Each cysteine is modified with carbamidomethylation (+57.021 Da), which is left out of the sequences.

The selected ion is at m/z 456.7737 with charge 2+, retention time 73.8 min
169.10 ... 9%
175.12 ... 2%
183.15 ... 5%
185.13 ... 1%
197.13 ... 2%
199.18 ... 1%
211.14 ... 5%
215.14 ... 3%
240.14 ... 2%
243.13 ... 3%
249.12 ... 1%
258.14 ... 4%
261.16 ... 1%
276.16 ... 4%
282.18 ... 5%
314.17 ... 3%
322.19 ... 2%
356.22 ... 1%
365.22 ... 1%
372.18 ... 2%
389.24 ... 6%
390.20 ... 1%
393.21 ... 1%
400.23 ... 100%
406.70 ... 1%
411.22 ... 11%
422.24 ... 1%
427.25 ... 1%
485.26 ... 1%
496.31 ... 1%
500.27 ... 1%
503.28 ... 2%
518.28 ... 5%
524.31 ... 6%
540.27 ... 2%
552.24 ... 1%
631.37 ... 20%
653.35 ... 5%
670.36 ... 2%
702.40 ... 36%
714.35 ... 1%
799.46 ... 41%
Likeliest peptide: IPALEIEK, near certain
Modified residues: none | Molecular formula: C42H73N9O13 | Bonds covered: 6 of 7 | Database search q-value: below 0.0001 | From protein: Probable DNA ligase (lig, O67398) | Protein positions: 75-82 | Measured neutral mass: 911.533 Da | Stretches of unproven order: E7-K8
Ions assigned: 169.10 (internal-PA), 183.15 (a2), 185.13 (internal-AL), 211.14 (b2), 215.14 (internal-LE-CO), 243.13 (internal-LE), 258.14 (y2-H2O), 276.16 (y2), 282.18 (b3), 314.17 (internal-ALE), 356.22 (internal-LEI), 389.24 (y3), 400.23 (y7 2+), 411.22 (internal-PALE), 427.25 (internal-ALEI), 485.26 (internal-LEIE), 496.31 (a5), 500.27 (y4-H2O), 518.28 (y4), 524.31 (b5), 631.37 (y5), 653.35 (internal-PALEIE), 702.40 (y6), 799.46 (y7)

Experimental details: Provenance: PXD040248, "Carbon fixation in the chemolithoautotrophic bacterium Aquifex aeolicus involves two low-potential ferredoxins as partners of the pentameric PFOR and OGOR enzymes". Sample origin: Aquifex aeolicus. Digestion was done with trypsin. Spectra were acquired by HCD fragmentation; the instrument was Q Exactive.